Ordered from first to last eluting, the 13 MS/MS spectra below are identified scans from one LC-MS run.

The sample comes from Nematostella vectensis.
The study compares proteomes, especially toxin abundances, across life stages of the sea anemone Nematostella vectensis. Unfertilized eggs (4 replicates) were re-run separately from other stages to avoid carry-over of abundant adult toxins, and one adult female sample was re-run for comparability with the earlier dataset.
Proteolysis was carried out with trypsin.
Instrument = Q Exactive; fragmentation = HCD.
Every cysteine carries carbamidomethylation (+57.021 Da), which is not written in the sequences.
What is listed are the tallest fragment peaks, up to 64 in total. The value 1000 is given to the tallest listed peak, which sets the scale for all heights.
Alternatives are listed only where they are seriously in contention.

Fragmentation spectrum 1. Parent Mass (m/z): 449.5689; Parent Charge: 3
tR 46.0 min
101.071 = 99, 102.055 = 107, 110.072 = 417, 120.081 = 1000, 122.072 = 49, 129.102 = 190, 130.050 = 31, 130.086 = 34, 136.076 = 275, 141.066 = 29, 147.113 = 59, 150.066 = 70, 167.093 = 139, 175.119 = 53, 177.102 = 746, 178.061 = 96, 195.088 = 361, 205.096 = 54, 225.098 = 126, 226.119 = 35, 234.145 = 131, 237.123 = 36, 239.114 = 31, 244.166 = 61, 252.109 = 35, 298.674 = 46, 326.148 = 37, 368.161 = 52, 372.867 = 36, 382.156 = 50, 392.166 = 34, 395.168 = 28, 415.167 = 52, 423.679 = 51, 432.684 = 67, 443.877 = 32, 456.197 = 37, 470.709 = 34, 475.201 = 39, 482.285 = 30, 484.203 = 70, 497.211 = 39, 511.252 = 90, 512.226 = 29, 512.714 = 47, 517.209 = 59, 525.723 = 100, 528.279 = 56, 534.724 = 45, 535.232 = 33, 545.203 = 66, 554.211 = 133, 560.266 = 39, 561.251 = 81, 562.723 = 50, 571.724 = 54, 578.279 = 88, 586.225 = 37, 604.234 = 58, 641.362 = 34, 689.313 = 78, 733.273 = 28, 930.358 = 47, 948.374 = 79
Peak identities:
m/z 147.113: y1 +K
m/z 234.145: y2 +S
m/z 578.279: y5 +QSE
m/z 528.279: b5
m/z 641.362: b6 +L
m/z 129.102: y1-H2O
m/z 130.086: y1-NH3
m/z 560.266: y5-H2O
m/z 561.251: y5-NH3
m/z 689.313: y6-NH3
m/z 226.119: b2-H2O
m/z 511.252: b5-NH3
m/z 101.071: imm Q
m/z 102.055: imm E
Sequence: DKVANLQQSESK
Est. probability: 0.90
Intensity explained: 18%; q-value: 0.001; Protein's organism: Nematostella vectensis; Stretches of unproven order: D1-N5, Q8-E10

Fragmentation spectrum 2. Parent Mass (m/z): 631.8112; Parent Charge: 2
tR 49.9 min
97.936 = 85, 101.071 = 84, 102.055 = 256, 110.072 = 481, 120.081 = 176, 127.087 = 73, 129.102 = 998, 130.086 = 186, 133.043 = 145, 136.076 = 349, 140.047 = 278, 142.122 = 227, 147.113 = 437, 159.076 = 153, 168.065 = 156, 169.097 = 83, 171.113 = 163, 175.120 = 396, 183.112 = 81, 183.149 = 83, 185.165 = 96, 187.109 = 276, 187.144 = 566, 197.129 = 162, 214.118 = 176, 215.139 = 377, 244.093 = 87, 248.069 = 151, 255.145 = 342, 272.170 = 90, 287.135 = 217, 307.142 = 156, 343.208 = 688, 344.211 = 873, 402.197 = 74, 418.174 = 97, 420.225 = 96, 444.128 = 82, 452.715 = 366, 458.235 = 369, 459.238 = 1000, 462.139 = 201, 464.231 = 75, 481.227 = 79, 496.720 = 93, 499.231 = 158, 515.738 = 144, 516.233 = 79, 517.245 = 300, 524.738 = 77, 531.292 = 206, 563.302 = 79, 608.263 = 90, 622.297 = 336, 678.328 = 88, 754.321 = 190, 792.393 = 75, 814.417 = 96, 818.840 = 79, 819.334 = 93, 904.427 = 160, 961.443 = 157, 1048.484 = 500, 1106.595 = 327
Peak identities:
m/z 147.113: y1 +K
m/z 464.231: y4 +DTT
m/z 563.302: y5 +V
m/z 678.328: y6 +D
m/z 904.427: y8 +PE
m/z 452.715: y8++
m/z 961.443: y9 +G
m/z 481.227: y9++
m/z 1048.484: y10 +S
m/z 524.738: y10++
m/z 215.139: b2 +LT
m/z 129.102: y1-H2O
m/z 130.086: y1-NH3
m/z 515.738: y10-H2O++
m/z 516.233: y10-NH3++
m/z 197.129: b2-H2O
m/z 187.144: a2
m/z 102.055: imm E
Sequence: LTSGPEDVDTTK
Est. probability: 0.99
Intensity explained: 32%; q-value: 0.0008; Protein's organism: Nematostella vectensis; Stretches of unproven order: L1-T2, P5-E6, D9-T11

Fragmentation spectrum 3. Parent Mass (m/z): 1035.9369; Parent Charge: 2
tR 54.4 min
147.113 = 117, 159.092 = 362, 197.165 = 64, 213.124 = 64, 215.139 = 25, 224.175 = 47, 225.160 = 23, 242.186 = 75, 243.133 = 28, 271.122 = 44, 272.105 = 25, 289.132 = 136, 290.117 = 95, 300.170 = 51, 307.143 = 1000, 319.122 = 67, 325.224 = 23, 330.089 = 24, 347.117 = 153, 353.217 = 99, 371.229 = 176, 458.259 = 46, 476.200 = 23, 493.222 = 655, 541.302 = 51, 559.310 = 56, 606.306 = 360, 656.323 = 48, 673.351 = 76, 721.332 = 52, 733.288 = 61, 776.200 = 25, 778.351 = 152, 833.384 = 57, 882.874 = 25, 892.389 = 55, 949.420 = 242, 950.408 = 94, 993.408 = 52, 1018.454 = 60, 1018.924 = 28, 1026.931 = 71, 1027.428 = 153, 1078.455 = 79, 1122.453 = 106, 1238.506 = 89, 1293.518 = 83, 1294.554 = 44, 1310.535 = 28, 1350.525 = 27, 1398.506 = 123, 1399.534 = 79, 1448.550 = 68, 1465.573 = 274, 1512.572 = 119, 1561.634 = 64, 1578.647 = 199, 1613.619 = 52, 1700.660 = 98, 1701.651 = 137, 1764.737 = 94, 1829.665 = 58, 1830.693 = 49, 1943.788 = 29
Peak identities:
m/z 147.113: y1 +K
m/z 307.143: y2 +C
m/z 493.222: y3 +W
m/z 606.306: y4 +I
m/z 721.332: y5 +D
m/z 778.351: y6 +G
m/z 892.389: y7 +N
m/z 949.420: y8 +G
m/z 1078.455: y9 +E
m/z 1238.506: y10 +C
m/z 1398.506: y11 +C
m/z 1512.572: y12 +N
m/z 1613.619: y13 +T
m/z 1700.660: y14 +S
m/z 1829.665: y15 +E
m/z 242.186: b2 +KL
m/z 371.229: b3 +E
m/z 458.259: b4 +S
m/z 559.310: b5 +T
m/z 673.351: b6 +N
m/z 833.384: b7 +C
m/z 993.408: b8 +C
m/z 1122.453: b9 +E
m/z 1293.518: b11 +GN
m/z 1350.525: b12 +G
m/z 1465.573: b13 +D
m/z 733.288: b13++
m/z 1578.647: b14 +I
m/z 1764.737: b15 +W
m/z 882.874: b15++
m/z 289.132: y2-H2O
m/z 290.117: y2-NH3
m/z 476.200: y3-NH3
m/z 224.175: b2-H2O
m/z 225.160: b2-NH3
m/z 353.217: b3-H2O
m/z 541.302: b5-H2O
m/z 656.323: b6-NH3
m/z 1448.550: b13-NH3
m/z 1561.634: b14-NH3
m/z 1026.931: prec-H2O++
m/z 1027.428: prec-NH3++
m/z 215.139: int(LE-CO)
m/z 243.133: int(LE)
m/z 300.170: int(IW)
m/z 319.122: int(WC-CO)
m/z 347.117: int(WC)
m/z 159.092: imm W
m/z 1701.651: y14 iso1
Sequence: KLESTNCCEGNGDIWCK
Est. probability: 0.99
Intensity explained: 90%; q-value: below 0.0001; Protein's organism: Nematostella vectensis; Stretches of unproven order: K1-L2

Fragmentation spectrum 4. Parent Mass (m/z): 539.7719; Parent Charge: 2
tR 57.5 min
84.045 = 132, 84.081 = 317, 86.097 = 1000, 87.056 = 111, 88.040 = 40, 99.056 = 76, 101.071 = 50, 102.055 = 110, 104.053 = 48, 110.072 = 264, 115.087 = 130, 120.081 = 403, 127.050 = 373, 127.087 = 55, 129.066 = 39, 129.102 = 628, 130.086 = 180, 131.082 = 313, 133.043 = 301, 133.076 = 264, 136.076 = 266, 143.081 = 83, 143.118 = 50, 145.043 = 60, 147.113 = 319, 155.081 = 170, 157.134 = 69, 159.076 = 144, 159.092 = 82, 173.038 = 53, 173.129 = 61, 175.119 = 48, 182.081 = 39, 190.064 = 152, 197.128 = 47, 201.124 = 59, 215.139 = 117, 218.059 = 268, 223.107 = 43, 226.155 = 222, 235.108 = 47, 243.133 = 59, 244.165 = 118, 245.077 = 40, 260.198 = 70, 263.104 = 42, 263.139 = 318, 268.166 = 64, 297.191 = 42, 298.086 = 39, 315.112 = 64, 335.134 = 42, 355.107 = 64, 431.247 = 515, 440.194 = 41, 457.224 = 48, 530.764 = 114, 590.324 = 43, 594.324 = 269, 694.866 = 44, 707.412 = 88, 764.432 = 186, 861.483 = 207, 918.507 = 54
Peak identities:
m/z 147.113: y1 +K
m/z 260.198: y2 +I
m/z 594.324: y5 +YGN
m/z 707.412: y6 +L
m/z 764.432: y7 +G
m/z 861.483: y8 +P
m/z 431.247: y8++
m/z 918.507: y9 +G
m/z 218.059: b2 +CG
m/z 315.112: b3 +P
m/z 129.102: y1-H2O
m/z 130.086: y1-NH3
m/z 133.043: a1
m/z 190.064: a2
m/z 530.764: prec-H2O++
m/z 127.087: int(GP-CO)
m/z 155.081: int(GP)
m/z 268.166: int(PGL)
m/z 335.134: int(YGN)
m/z 84.081: imm K-NH3
m/z 86.097: imm L/I
m/z 87.056: imm N
m/z 136.076: imm Y
Sequence: CGPGLYGNIK
Est. probability: 0.99
Intensity explained: 55%; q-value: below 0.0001; Protein's organism: Nematostella vectensis; Stretches of unproven order: Y6-N8

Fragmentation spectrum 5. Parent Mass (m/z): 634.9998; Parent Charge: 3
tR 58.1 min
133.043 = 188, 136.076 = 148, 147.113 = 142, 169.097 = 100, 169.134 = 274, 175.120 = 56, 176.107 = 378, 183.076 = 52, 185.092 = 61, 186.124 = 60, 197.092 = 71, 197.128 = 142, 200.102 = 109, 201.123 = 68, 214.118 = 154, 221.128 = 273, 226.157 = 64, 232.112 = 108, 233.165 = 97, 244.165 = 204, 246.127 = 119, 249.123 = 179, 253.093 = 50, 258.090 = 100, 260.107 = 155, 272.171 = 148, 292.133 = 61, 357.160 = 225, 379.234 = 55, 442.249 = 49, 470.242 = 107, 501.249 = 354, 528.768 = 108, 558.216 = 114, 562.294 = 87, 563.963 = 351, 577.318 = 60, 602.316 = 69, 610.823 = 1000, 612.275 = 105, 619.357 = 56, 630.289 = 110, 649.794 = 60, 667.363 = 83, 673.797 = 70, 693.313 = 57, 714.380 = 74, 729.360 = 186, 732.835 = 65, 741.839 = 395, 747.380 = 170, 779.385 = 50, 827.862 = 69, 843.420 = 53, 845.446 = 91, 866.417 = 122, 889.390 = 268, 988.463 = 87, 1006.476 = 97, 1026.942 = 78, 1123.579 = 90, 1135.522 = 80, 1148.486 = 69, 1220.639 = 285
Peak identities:
m/z 147.113: y1 +K
m/z 1123.579: y11
m/z 562.294: y11++
m/z 1220.639: y12 +P
m/z 610.823: y12++
m/z 667.363: y13++ +L
m/z 747.380: y14++ +C
m/z 845.446: y16++ +PV
m/z 563.963: y16+++
m/z 214.118: b2 +VN
m/z 197.092: b2-NH3
m/z 186.124: a2
m/z 357.160: int(PVC)
m/z 470.242: int(PVCL)
m/z 133.043: imm C(cam)
Sequence: VNPVCLPPQGHQVSVGSK
Est. probability: 0.90
Intensity explained: 34%; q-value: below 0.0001; Protein's organism: Nematostella vectensis; Stretches of unproven order: V1-N2, P3-V4, P8-S17

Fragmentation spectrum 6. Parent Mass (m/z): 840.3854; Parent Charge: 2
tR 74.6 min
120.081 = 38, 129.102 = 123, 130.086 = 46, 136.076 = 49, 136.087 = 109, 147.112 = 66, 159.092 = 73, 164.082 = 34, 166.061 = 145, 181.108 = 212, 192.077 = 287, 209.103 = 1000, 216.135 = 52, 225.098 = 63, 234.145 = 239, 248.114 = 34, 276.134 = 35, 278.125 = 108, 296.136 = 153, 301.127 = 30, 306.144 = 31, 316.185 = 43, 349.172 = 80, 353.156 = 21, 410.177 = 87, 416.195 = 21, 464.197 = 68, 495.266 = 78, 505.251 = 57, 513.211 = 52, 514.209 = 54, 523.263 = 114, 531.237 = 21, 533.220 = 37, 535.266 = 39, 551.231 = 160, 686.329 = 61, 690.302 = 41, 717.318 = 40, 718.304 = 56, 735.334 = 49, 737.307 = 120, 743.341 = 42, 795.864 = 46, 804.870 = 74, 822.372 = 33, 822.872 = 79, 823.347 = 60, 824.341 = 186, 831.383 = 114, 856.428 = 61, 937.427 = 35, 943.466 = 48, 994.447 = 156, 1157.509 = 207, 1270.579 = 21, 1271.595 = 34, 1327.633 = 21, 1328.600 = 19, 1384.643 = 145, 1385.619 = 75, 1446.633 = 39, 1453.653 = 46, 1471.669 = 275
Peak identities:
m/z 147.112: y1 +K
m/z 234.145: y2 +S
m/z 349.172: y3 +D
m/z 464.197: y4 +D
m/z 551.231: y5 +S
m/z 737.307: y6 +W
m/z 824.341: y7 +S
m/z 937.427: y8 +L
m/z 994.447: y9 +G
m/z 1157.509: y10 +Y
m/z 1270.579: y11 +I
m/z 1327.633: y12 +G
m/z 1384.643: y13 +G
m/z 1471.669: y14 +S
m/z 804.870: y15++ +H
m/z 209.103: b2 +AH
m/z 296.136: b3 +S
m/z 353.156: b4 +G
m/z 410.177: b5 +G
m/z 523.263: b6 +I
m/z 686.329: b7 +Y
m/z 743.341: b8 +G
m/z 856.428: b9 +L
m/z 943.466: b10 +S
m/z 1446.633: b14
m/z 129.102: y1-H2O
m/z 130.086: y1-NH3
m/z 216.135: y2-H2O
m/z 533.220: y5-H2O
m/z 1453.653: y14-H2O
m/z 795.864: y15-H2O++
m/z 278.125: b3-H2O
m/z 505.251: b6-H2O
m/z 181.108: a2
m/z 495.266: a6
m/z 831.383: prec-H2O++
m/z 225.098: int(HS)
m/z 136.076: imm Y
m/z 159.092: imm W
Sequence: AHSGGIYGLSWSDDSK
Est. probability: 0.99
Intensity explained: 76%; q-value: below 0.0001; Protein's organism: Nematostella vectensis; Stretches of unproven order: none

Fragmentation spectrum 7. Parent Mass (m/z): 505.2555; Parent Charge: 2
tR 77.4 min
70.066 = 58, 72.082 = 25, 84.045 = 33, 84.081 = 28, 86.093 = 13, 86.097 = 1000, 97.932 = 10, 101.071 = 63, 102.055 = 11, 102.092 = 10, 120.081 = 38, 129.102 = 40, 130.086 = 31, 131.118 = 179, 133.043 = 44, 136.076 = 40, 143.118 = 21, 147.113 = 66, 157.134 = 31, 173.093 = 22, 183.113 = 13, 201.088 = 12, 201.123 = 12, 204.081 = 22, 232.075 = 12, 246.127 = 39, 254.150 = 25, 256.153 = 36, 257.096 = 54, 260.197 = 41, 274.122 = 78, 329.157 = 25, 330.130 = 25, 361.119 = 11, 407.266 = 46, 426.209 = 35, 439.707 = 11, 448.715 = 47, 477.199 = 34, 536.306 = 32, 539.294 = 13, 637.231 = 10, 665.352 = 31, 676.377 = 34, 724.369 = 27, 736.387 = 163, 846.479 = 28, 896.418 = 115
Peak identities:
m/z 147.113: y1 +K
m/z 260.197: y2 +L
m/z 407.266: y3 +F
m/z 536.306: y4 +E
m/z 665.352: y5 +E
m/z 736.387: y6 +A
m/z 896.418: y7 +C
m/z 448.715: y7++
m/z 274.122: b2 +IC
m/z 129.102: y1-H2O
m/z 130.086: y1-NH3
m/z 439.707: y7-H2O++
m/z 246.127: a2
m/z 173.093: int(AE-CO)
m/z 201.088: int(AE)
m/z 204.081: int(CA-CO)
m/z 232.075: int(CA)
m/z 330.130: int(AEE)
m/z 361.119: int(CAE)
m/z 477.199: int(AEEF)
m/z 84.045: imm E-H2O
m/z 84.081: imm K-NH3
m/z 86.097: imm L/I
m/z 102.055: imm E
m/z 120.081: imm F
m/z 133.043: imm C(cam)
Sequence: ICAEEFLK
Est. probability: 0.99
Intensity explained: 73%; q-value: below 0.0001; Protein's organism: Nematostella vectensis; Stretches of unproven order: none

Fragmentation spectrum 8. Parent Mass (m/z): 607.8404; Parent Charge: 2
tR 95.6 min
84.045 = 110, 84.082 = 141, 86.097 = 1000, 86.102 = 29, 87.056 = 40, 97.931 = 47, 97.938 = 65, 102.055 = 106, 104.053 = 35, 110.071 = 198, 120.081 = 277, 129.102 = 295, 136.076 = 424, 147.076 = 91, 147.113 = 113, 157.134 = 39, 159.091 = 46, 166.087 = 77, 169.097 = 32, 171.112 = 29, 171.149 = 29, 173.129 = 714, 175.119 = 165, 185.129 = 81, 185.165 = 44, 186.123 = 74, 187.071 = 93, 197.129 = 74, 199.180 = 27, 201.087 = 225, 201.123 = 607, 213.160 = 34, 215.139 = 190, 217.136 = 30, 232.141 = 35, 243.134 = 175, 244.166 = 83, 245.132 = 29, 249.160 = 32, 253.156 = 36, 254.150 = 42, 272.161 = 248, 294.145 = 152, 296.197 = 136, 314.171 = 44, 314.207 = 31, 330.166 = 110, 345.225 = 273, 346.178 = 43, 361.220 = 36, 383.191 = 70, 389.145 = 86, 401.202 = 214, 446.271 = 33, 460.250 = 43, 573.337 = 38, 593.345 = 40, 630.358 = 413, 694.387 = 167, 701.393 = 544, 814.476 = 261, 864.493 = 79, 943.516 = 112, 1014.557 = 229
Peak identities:
m/z 175.119: y1 +R
m/z 345.225: y3 +GL
m/z 460.250: y4 +D
m/z 573.337: y5 +I
m/z 630.358: y6 +G
m/z 701.393: y7 +A
m/z 814.476: y8 +I
m/z 943.516: y9 +E
m/z 1014.557: y10 +A
m/z 201.123: b2 +SL
m/z 272.161: b3 +A
m/z 401.202: b4 +E
m/z 254.150: b3-H2O
m/z 383.191: b4-H2O
m/z 173.129: a2
m/z 244.166: a3
m/z 157.134: int(LA-CO)
m/z 171.112: int(GI)
m/z 185.129: int(LA)
m/z 201.087: int(AE)
m/z 215.139: int(EI-CO)
m/z 243.134: int(EI)
m/z 314.171: int(LAE)
m/z 84.045: imm E-H2O
m/z 86.097: imm L/I
m/z 102.055: imm E
Sequence: SLAEIAGIDGLR
Est. probability: 0.99
Intensity explained: 64%; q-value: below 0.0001; Protein's organism: Nematostella vectensis; Stretches of unproven order: S1-L2, G10-L11

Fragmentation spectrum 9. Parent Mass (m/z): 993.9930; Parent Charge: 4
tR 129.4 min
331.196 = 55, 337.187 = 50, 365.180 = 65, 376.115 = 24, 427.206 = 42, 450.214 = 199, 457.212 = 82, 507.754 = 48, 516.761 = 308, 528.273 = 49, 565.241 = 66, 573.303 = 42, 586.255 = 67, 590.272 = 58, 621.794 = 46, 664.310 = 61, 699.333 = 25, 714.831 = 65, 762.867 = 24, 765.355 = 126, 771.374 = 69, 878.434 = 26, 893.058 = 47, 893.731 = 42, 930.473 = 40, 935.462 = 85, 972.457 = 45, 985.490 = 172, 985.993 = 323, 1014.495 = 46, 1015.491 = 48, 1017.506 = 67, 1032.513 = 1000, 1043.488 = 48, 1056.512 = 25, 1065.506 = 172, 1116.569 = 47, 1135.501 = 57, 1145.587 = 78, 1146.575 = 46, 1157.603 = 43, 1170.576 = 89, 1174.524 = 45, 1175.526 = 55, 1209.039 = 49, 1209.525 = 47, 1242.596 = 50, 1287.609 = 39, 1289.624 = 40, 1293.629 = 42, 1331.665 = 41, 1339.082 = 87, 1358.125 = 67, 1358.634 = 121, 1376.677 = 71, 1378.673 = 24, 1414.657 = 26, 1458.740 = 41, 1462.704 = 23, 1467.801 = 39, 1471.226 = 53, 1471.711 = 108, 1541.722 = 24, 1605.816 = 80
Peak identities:
m/z 450.214: y4
m/z 565.241: y5 +D
m/z 664.310: y6 +V
m/z 765.355: y7 +T
m/z 878.434: y8 +L
m/z 935.462: y9 +G
m/z 1032.513: y10 +P
m/z 516.761: y10++
m/z 1145.587: y11 +L
m/z 573.303: y11++
m/z 528.273: b5
m/z 985.490: b10
m/z 1242.596: b12 +EQ
m/z 621.794: b12++
m/z 714.831: b13++ +W
m/z 1541.722: b14 +I
m/z 771.374: b14++
m/z 1065.506: b20++
m/z 1170.576: b22++ +PL
m/z 1293.629: b24++ +MD
m/z 1358.125: b25++ +E
m/z 1414.657: b26++ +L
m/z 1471.226: b27++ +L
m/z 1014.495: y10-H2O
m/z 1015.491: y10-NH3
m/z 507.754: y10-H2O++
m/z 762.867: b14-NH3++
m/z 1056.512: b20-H2O++
m/z 1462.704: b27-NH3++
m/z 376.115: int(MDE)
m/z 457.212: int(PLMD)
m/z 586.255: int(PLMDE)
m/z 699.333: int(PLMDEL)
m/z 1358.634: b25++ iso1
Sequence: TPSNKPAMSAEQWIMGSNKAPLMDELLPGLTVDGMSR
Est. probability: 0.90
Intensity explained: 65%; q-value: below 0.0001; Protein's organism: Nematostella vectensis; Stretches of unproven order: T1-K5, P6-A10, E11-Q12, M15-A20, P21-L22, M23-D24, G34-R37

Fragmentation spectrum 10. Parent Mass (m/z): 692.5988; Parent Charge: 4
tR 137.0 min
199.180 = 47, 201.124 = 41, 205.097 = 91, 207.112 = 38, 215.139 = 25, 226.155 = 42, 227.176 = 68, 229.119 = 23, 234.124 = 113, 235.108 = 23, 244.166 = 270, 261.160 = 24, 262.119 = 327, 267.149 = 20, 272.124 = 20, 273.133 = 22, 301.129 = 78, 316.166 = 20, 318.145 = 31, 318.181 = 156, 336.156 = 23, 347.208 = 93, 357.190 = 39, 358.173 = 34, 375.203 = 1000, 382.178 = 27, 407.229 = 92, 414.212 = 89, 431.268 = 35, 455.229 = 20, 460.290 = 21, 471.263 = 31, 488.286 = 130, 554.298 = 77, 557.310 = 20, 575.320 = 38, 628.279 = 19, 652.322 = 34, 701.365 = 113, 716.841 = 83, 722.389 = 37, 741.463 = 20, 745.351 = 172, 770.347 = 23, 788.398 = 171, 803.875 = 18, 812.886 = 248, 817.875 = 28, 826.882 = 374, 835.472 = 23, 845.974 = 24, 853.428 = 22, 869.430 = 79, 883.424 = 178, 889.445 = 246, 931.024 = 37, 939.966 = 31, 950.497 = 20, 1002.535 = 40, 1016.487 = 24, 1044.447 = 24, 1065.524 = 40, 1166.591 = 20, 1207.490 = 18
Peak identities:
m/z 244.166: y2 +PK
m/z 407.229: y3 +Y
m/z 554.298: y4 +F
m/z 701.365: y5 +F
m/z 788.398: y6 +S
m/z 889.445: y7 +T
m/z 1002.535: y8 +I
m/z 318.181: b3 +LGF
m/z 575.320: b5 +KE
m/z 722.389: b6 +F
m/z 835.472: b7 +L
m/z 950.497: b8 +D
m/z 1065.524: b9 +D
m/z 652.322: b11++ +TH
m/z 716.841: b12++ +E
m/z 745.351: b13++ +G
m/z 826.882: b14++ +Y
m/z 883.424: b15++ +I
m/z 939.966: b16++ +I
m/z 226.155: y2-H2O
m/z 557.310: b5-H2O
m/z 817.875: b14-H2O++
m/z 199.180: int(II-CO)
m/z 201.124: int(LD-CO)
m/z 205.097: int(GF)
m/z 207.112: int(SF-CO)
m/z 215.139: int(IT)
m/z 227.176: int(II)
m/z 229.119: int(LD)
m/z 235.108: int(SF)
m/z 261.160: int(FL)
m/z 318.145: int(TSF-H2O)
m/z 336.156: int(TSF)
m/z 382.178: int(SFF)
Sequence: LGFKEFLDDTHEGYIITSFFYPK
Est. probability: 0.99
Intensity explained: 51%; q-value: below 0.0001; Protein's organism: Nematostella vectensis; Stretches of unproven order: L1-F3, K4-E5, T10-H11, P22-K23

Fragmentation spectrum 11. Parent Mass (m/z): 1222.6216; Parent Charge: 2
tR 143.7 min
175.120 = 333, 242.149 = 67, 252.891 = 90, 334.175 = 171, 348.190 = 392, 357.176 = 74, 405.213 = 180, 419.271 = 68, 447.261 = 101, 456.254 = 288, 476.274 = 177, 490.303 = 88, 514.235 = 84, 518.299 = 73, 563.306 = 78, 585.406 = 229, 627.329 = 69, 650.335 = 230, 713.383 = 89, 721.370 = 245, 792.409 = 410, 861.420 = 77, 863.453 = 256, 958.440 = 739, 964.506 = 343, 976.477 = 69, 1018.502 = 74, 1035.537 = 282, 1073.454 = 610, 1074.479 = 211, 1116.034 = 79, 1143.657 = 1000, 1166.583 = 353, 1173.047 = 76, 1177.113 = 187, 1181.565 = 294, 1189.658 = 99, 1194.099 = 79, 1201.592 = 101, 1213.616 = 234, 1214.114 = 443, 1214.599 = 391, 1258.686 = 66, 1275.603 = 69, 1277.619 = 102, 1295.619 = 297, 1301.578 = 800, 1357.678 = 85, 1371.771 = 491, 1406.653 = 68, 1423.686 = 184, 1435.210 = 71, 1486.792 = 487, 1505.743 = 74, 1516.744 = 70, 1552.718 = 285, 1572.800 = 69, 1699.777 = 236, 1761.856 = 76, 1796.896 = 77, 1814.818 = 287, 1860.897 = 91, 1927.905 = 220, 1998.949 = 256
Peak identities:
m/z 175.120: y1 +R
m/z 585.406: y5
m/z 1143.657: y10
m/z 1258.686: y11 +D
m/z 1371.771: y12 +L
m/z 1486.792: y13 +D
m/z 1761.856: y15 +CD
m/z 1860.897: y16 +V
m/z 456.254: b4
m/z 958.440: b8
m/z 1073.454: b9 +D
m/z 1301.578: b11 +LD
m/z 792.409: y14-H2O++
m/z 1213.616: prec-H2O++
m/z 1214.114: prec-NH3++
m/z 242.149: int(QL)
m/z 357.176: int(VEQ)
Sequence: ARVEQVCDDLDQLMGELALLR
Est. probability: 0.90
Intensity explained: 46%; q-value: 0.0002; Protein's organism: Nematostella vectensis; Stretches of unproven order: A1-E4, C7-D8, Q12-E16, L17-L20

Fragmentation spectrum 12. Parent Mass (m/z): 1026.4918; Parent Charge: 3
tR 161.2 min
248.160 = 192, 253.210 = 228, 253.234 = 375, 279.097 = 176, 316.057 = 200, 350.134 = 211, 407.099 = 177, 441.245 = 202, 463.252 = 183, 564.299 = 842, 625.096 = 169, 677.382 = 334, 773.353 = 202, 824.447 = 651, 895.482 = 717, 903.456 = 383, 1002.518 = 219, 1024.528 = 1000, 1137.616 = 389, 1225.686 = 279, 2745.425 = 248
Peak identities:
m/z 248.160: y2 +TK
m/z 463.252: y4 +SQ
m/z 564.299: y5 +T
m/z 677.382: y6 +L
m/z 824.447: y7 +F
m/z 895.482: y8 +A
m/z 1024.528: y9 +E
m/z 1137.616: y10 +L
m/z 279.097: b2 +YD
m/z 350.134: b3 +A
m/z 903.456: b8
m/z 1002.518: b9 +V
m/z 773.353: b7-NH3
m/z 441.245: int(LVNN)
Sequence: YDALVNNIVSTDMDFNQLEAFLTSQTK
Est. probability: 0.90
Intensity explained: 77%; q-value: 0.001; Protein's organism: Nematostella vectensis; Stretches of unproven order: Y1-D2, L4-I8, S10-Q17, S24-Q25, T26-K27

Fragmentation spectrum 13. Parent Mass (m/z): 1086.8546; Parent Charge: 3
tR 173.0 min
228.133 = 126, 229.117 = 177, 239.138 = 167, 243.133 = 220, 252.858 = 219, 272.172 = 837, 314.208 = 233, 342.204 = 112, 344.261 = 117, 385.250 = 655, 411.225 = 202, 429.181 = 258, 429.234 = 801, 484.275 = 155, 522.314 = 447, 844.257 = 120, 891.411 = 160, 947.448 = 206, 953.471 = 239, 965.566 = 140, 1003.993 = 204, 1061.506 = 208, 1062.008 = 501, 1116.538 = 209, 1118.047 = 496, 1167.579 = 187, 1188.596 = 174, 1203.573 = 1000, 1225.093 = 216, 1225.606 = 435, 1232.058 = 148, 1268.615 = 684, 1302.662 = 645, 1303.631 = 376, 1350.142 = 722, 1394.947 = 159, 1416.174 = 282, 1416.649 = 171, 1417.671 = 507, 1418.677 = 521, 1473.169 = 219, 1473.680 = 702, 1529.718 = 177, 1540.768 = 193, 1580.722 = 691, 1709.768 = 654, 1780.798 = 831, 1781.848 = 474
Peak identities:
m/z 272.172: y2 +PR
m/z 385.250: y3 +L
m/z 522.314: y4 +H
m/z 953.471: y8
m/z 1116.538: y9 +Y
m/z 1203.573: y10 +S
m/z 1417.671: y12 +DV
m/z 1580.722: y13 +Y
m/z 1709.768: y14 +E
m/z 1780.798: y15 +A
m/z 947.448: y16++ +L
m/z 1003.993: y17++ +L
m/z 1061.506: y18++ +D
m/z 1118.047: y19++ +L
m/z 1167.579: y20++ +V
m/z 1225.093: y21++ +D
m/z 1268.615: y22++ +S
m/z 1350.142: y23++ +Y
m/z 1473.169: y25++ +DM
m/z 1529.718: y26++ +I
m/z 314.208: b3 +SLI
m/z 429.234: b4 +D
m/z 411.225: b4-H2O
m/z 229.117: int(ID)
m/z 342.204: int(LID)
m/z 1062.008: y18++ iso1
m/z 1418.677: y12 iso1
m/z 1473.680: y25++ iso1
Sequence: SLIDMYSDVLDLLAEYDVSYNTTDHLPR
Est. probability: 0.99
Intensity explained: 73%; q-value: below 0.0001; Protein's organism: Nematostella vectensis; Stretches of unproven order: S1-L2, D17-V18, N21-D24, P27-R28